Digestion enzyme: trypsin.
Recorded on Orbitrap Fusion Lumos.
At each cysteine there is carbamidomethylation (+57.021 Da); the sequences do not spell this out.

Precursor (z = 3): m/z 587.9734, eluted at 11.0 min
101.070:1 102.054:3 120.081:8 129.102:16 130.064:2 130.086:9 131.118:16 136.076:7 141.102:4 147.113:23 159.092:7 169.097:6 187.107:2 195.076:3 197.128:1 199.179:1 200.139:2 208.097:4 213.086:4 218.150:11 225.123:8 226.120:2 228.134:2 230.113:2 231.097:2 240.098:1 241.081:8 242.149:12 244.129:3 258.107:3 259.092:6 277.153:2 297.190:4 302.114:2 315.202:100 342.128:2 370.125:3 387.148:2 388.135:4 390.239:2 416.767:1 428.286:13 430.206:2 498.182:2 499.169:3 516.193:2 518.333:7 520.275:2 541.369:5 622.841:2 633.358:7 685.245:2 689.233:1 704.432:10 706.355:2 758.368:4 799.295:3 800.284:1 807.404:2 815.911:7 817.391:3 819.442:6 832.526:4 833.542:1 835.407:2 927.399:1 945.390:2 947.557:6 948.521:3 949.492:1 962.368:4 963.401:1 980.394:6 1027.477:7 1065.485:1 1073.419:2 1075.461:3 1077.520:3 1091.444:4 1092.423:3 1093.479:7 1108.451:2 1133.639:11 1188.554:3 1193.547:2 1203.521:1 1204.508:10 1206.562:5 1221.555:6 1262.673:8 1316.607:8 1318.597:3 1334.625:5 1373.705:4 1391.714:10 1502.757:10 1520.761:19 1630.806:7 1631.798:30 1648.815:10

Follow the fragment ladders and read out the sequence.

A precursor at m/z 587.9734 with charge 3+ means a neutral mass of 1760.898 Da.

Beginning at water plus a proton (19.018), read the y ions from the C-terminus:
y1 147.113: +128.095 = K
y2 218.150: +71.037 = A
y3 315.202: +97.052 = P
y4 428.286: +113.084 = L/I
y5 541.369: +113.083 = L/I
y6 704.432: +163.063 = Y
y7 832.526: +128.094 = K
y8 947.557: +115.031 = D
y9 1133.639: +186.082 = W
y10 1262.673: +129.034 = E
y11 1391.714: +129.041 = E
y12 1520.761: +129.047 = E
y13 1648.815: +128.054 = Q
Last y ion to MH+: 113.09 = L/I

b-ion series, N-terminus onward, starting at 1.007 (a proton):
b2 242.149: +241.142 = a gap that could be L/I + Q
b? 1334.625: +1092.476 = an unresolved gap

It matches IQEEEWDKYIIPAK, which is 1760.899 Da by calculation. These steps cannot tell L from I.

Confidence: 99%
Peak identities: 101.07 [imm Q] | 102.05 [imm E] | 129.10 [y1-H2O] | 130.09 [y1-NH3] | 136.08 [imm Y] | 141.10 [int. PA-CO] | 147.11 [y1] | 159.09 [imm W] | 169.10 [int. PA] | 200.14 [y2-H2O] | 218.15 [y2] | 225.12 [b2-NH3] | 230.11 [int. QE-CO] | 231.10 [int. EE-CO] | 240.10 [int. QE-H2O] | 241.08 [int. EE-H2O] | 242.15 [b2] | 244.13 [int. DK] | 258.11 [int. QE] | 259.09 [int. EE] | 277.15 [int. YI] | 297.19 [y3-H2O] | 302.11 [int. WD] | 315.20 [y3] | 370.13 [int. EEE-H2O] | 387.15 [int. QEE] | 388.14 [int. EEE] | 390.24 [int. YII] | 416.77 [y7++] | 428.29 [y4] | 430.21 [int. WDK] | 516.19 [int. QEEE] | 518.33 [int. KYII] | 520.28 [int. DKYI] | 541.37 [y5] | 622.84 [y10-H2O++] | 704.43 [y6] | 815.91 [y13-H2O++] | 832.53 [y7] | 947.56 [y8] | 1133.64 [y9] | 1203.52 [b9-H2O] | 1204.51 [b9-NH3] | 1262.67 [y10] | 1316.61 [b10-H2O] | 1334.63 [b10] | 1373.71 [y11-H2O] | 1391.71 [y11] | 1502.76 [y12-H2O] | 1520.76 [y12] | 1630.81 [y13-H2O] | 1631.80 [y13-NH3] | 1648.82 [y13]